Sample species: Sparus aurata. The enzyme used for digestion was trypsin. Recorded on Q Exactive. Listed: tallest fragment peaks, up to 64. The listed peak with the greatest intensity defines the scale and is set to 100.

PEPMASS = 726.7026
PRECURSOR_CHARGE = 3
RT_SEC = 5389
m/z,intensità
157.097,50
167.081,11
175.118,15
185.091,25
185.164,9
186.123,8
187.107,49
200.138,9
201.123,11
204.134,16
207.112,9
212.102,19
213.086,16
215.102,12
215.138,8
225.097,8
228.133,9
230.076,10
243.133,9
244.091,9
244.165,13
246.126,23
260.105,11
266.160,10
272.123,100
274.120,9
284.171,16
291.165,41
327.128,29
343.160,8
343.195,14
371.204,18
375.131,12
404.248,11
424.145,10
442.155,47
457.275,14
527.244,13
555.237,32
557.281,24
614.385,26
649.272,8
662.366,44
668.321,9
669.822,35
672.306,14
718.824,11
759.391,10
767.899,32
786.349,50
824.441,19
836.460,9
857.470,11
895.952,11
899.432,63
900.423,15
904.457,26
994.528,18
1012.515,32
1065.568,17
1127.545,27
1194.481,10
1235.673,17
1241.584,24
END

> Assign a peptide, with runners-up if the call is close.
GVDVC[Carbamidomethyl]INNAGLAHNEPLLSGK
Confidence in the match: 99%
Other candidates: -

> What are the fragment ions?
y2: 204.134
y3: 291.165
y4: 404.248
y6: 614.385
y8: 857.470
y9: 994.528
y10: 1065.568
y12: 1235.673
y15(2+): 767.899
y16(2+): 824.441
y17(2+): 904.457
b2: 157.097
b3: 272.123
y2-H2O: 186.123
y2-NH3: 187.107
y15-NH3(2+): 759.391
int. DVC[Carbamidomethyl]: 375.131

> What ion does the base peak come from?
The ion observed at m/z 272.123 is b3. It represents the first 3 residues (GVD), charge 1+.